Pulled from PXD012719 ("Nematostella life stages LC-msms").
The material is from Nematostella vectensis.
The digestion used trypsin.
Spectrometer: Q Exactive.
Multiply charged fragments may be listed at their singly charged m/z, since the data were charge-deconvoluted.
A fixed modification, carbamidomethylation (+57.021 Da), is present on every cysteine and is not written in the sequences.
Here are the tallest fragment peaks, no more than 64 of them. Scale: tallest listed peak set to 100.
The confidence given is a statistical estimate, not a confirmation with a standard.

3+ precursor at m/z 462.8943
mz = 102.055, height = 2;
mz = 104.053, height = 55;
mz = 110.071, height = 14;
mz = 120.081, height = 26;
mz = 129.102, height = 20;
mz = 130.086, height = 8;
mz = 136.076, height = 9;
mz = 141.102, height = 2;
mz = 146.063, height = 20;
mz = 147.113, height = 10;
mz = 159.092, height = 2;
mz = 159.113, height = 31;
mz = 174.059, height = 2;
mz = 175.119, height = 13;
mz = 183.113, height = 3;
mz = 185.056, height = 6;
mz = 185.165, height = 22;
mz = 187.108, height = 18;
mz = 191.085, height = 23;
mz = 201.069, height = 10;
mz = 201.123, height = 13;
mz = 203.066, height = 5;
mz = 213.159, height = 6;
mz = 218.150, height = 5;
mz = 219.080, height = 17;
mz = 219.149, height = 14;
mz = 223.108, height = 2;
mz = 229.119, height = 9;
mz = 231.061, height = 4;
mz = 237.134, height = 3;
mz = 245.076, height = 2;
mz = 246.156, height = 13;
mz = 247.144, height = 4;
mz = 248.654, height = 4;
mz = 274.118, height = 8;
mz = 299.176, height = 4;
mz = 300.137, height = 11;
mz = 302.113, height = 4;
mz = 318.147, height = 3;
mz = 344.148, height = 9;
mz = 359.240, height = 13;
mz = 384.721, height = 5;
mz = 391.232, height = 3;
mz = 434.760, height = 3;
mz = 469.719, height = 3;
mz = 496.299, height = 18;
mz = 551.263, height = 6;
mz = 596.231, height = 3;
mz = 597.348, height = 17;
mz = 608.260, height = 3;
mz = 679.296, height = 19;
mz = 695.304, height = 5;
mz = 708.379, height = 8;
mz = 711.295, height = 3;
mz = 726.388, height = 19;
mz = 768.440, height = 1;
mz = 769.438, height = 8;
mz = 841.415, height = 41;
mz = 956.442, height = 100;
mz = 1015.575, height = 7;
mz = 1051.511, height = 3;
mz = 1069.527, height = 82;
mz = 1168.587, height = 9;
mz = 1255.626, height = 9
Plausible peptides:
1. MSVIDDETHLAR (very high, 99%)
Modified residues: none
Elemental formula: C57H95N17O21S
Calculated monoisotopic mass: 1385.6609 Da
Error: +0.1 ppm
Explained intensity: 74%
Bonds covered: 11 of 11
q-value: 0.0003
Neutral mass: 1385.661 Da
Ion assignments: immonium E = 102.055, immonium M = 104.053, immonium H = 110.071, int. SV-CO = 159.113, y1 = 175.119, int. VI-CO = 185.165, int. SV = 187.108, a2 = 191.085, b2-H2O = 201.069, int. ID-CO = 201.123, int. DD-CO = 203.066, int. VI = 213.159, b2 = 219.080, int. ID = 229.119, int. DD = 231.061, int. DE = 245.076, y2 = 246.156, y4++ = 248.654, y5++ = 299.176, b3-H2O = 300.137, b3 = 318.147, int. IDD = 344.148, y3 = 359.240, y8-H2O++ = 469.719, y4 = 496.299, y5 = 597.348, y6-H2O = 708.379, y6 = 726.388, y7 = 841.415, y8 = 956.442, y9-H2O = 1051.511, y9 = 1069.527, y10 = 1168.587, y11 = 1255.626